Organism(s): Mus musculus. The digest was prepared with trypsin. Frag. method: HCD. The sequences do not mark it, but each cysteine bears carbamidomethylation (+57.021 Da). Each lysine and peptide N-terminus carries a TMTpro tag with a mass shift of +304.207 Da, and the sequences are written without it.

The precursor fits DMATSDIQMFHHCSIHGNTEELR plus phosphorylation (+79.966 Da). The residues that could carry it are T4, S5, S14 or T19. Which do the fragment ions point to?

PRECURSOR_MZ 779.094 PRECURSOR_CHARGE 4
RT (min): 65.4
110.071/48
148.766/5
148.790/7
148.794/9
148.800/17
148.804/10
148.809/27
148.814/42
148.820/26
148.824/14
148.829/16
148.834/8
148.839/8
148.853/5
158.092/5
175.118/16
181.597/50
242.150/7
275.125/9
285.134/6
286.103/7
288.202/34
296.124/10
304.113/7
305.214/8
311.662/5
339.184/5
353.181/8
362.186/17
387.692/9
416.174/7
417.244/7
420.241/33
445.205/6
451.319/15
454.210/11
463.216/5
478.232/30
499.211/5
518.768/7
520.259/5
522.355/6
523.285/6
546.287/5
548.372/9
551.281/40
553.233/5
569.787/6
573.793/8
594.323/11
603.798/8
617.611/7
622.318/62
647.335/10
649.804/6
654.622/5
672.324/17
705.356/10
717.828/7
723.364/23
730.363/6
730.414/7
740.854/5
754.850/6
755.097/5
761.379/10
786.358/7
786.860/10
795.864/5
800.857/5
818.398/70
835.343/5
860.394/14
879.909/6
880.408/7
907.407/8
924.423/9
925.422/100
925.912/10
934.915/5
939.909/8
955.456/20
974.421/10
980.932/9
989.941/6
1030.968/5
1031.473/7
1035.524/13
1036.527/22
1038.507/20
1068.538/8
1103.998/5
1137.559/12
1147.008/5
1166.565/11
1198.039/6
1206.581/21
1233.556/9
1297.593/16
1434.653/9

The modification is located at S14, i.e. DMATSDIQMFHHCS[+79.9663]IHGNTEELR. When tested against y8^2 at 478.232, y7 at 818.398 and y8 at 955.456, the placement at S14 holds and the placement at T19 does not. What is seen for b13^2 at 939.909, b7 at 1038.507 and b8 at 1166.565 fits S14 and does not fit S5. When tested against b4 at 723.364, b7 at 1038.507 and b8 at 1166.565, the placement at S14 holds and the placement at T4 does not.

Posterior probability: 0.98
Marked peaks: 110.071 = imm(H); 158.092 = y1-NH3; 175.118 = y1; 242.150 = internal-IQ; 275.125 = internal-HH; 285.134 = internal-FH; 286.103 = internal-TSD-H2O; 288.202 = y2; 304.113 = internal-TSD; 305.214 = whole tag; 416.174 = internal-MFH; 417.244 = y3; 420.241 = b1; 478.232 = y8^2; 520.259 = internal-IQMF; 523.285 = a2; 546.287 = y4; 551.281 = b2; 553.233 = internal-MFHH; 594.323 = a3; 622.318 = b3; 647.335 = y5; 705.356 = b4-H2O; 717.828 = y12-H3PO4^2; 723.364 = b4; 761.379 = y6; 786.358 = y13-H3PO4^2; 786.860 = y13-H3PO4^2 iso1; 818.398 = y7; 835.343 = y13^2; 907.407 = b6-H2O; 925.422 = b6; 939.909 = b13^2; 955.456 = y8; 1030.968 = b15-H3PO4^2; 1031.473 = b15-H3PO4^2 iso1; 1038.507 = b7; 1068.538 = y9; 1137.559 = y10-H3PO4; 1147.008 = y19-H3PO4^2; 1166.565 = b8; 1434.653 = y12-H3PO4